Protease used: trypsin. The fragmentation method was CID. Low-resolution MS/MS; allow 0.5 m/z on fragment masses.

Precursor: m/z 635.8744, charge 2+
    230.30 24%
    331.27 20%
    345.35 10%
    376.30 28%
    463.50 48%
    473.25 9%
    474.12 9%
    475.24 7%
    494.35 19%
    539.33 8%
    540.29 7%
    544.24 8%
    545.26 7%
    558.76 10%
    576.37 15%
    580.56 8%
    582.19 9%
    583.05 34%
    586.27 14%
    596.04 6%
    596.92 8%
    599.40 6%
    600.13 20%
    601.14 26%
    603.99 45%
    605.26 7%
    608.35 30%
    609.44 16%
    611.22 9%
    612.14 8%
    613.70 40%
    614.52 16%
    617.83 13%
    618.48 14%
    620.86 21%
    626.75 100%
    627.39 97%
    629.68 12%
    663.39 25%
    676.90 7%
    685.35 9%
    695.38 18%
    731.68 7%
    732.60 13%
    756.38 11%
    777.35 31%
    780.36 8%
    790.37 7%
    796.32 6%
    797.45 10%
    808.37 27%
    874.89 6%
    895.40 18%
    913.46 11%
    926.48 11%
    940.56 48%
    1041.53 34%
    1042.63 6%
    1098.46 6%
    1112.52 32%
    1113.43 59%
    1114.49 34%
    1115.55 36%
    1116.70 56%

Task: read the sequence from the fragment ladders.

Charge 2+ and m/z 635.8744 put the neutral mass of the precursor at 1269.734 Da.

Starting from water plus a proton (19.018), the y series reads from the C-terminus:
y1 376.30: +357.28 = K(+229.16)
y2 463.50: +87.20 = S
y3 576.37: +112.87 = L/I
y4 663.39: +87.02 = S
y5 777.35: +113.96 = N
y6 940.56: +163.21 = Y
Final y -> MH+: 330.18 = T with the terminal +229.16

b series read N-terminus first; origin at a proton (1.007):
b1 331.27: +330.26 = T with the terminal +229.16
b2 494.35: +163.08 = Y
b3 608.35: +114.00 = N
b4 695.38: +87.03 = S
b5 808.37: +112.99 = L/I
b6 895.40: +87.03 = S
Remainder from the last b ion to MH+ minus water: 357.33 = K(+229.16)

The peptide that matches is [TMT6plex]-TYNSISK[TMT6plex], with a calculated mass of 1269.733 Da. The ladders do not distinguish L from I.

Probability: 0.99
Fragment annotation: y1 = 376.30, y2 = 463.50, y3 = 576.37, y4 = 663.39, y5 = 777.35, y6 = 940.56, b1 = 331.27, b2 = 494.35, b3 = 608.35, b4 = 695.38, b5 = 808.37, b6 = 895.40, b5-18 = 790.37, p-18^2 = 626.75